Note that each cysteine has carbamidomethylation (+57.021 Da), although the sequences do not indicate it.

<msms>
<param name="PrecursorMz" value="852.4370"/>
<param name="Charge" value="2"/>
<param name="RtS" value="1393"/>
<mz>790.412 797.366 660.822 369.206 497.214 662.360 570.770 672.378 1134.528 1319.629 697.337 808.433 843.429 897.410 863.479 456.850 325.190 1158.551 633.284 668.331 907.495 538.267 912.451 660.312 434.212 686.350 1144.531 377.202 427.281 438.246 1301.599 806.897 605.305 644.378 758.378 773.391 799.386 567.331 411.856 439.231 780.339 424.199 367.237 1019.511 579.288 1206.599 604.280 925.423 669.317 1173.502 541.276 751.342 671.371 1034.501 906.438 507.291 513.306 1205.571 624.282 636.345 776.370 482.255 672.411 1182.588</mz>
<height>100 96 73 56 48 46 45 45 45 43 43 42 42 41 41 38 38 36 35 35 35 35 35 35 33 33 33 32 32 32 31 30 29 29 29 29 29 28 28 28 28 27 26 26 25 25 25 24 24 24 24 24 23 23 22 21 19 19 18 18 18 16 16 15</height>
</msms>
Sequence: GITINATHVEYQTEK (confident, 99%)
Chemical formula: C74H118N20O26
Calculated mass: 1702.8526 Da
Mass error: +4.0 ppm
Bond coverage: 8 of 14
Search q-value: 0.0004
Source protein: Elongation factor Tu (CHLRE_06g259150v5, A0A2K3DML6)
Neutral mass: 1702.859 Da
Order not fixed by the main ion series: G1-I4, Y11-Q12, T13-K15
Identified fragments: 377.202 -> y3 | 668.331 -> y5 | 797.366 -> y6 | 1134.528 -> y9 | 1205.571 -> y10 | 1319.629 -> y11 | 660.312 -> y11++ | 671.371 -> b7 | 808.433 -> b8 | 907.495 -> b9 | 780.339 -> y6-NH3 | 1301.599 -> y11-H2O | 758.378 -> y13-H2O++ | 367.237 -> b4-H2O | 482.255 -> b5-NH3 | 790.412 -> b8-H2O | 1019.511 -> b10-NH3 | 1182.588 -> b11-NH3 | 843.429 -> p-H2O++

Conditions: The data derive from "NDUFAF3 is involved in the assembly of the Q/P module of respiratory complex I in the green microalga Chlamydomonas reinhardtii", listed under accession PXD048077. The sample material stems from Chlamydomonas reinhardtii. Sample conditions: material: purified mitochondria; extract: immunoprecipitation eluate. Peptides were produced with trypsin as the protease. The instrument used was Q Exactive.